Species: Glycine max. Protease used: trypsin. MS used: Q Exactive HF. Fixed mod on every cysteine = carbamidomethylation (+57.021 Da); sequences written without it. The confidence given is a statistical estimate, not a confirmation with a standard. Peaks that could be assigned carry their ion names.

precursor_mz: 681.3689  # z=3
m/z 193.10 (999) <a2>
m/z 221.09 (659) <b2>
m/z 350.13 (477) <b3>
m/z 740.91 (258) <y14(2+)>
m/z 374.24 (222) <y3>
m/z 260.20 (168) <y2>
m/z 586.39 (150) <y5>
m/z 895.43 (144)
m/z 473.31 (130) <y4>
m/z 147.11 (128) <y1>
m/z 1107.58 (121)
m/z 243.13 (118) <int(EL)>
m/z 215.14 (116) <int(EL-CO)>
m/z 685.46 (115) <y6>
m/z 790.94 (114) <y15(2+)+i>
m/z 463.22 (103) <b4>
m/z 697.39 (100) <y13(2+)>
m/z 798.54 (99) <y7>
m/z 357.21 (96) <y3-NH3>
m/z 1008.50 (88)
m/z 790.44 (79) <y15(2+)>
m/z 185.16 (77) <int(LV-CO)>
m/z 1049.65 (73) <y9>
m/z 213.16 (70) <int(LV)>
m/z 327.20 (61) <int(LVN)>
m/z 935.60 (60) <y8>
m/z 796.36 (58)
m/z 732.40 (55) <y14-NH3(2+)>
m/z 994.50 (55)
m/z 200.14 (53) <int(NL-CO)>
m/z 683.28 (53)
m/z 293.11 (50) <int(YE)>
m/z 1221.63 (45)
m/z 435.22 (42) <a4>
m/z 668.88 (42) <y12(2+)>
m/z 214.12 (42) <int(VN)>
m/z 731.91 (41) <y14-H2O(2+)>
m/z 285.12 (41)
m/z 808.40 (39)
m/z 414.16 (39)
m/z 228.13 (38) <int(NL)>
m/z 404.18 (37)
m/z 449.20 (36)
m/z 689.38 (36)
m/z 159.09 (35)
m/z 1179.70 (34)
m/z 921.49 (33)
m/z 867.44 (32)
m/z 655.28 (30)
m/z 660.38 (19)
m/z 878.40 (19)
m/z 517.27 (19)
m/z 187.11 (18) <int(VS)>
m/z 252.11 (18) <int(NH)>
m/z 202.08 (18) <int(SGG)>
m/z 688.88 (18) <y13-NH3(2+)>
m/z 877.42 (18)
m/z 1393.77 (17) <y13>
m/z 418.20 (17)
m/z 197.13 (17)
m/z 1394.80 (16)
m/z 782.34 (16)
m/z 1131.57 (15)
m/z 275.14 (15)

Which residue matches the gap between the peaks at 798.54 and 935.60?
Between the peaks lies a gap of 137.06, matching histidine (H), for which the residue mass is 137.06.

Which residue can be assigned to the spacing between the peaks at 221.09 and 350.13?
The match is glutamate (E): gap 129.04, residue mass 129.04.

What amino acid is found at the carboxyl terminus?
That is lysine (K).

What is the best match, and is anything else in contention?
GYELVSGGTENHLVLVNLK 99%

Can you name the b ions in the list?
b2, b3 and b4.

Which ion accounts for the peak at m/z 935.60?
m/z 935.60 = y8; the last 8 residues (HLVLVNLK), charge 1+.

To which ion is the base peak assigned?
m/z 193.10 = a2; the first 2 residues (GY), charge 1+, minus CO.

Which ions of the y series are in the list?
y1, y2, y3, y4, y5, y6, y7, y8, y9, y12, y13, y14 and y15.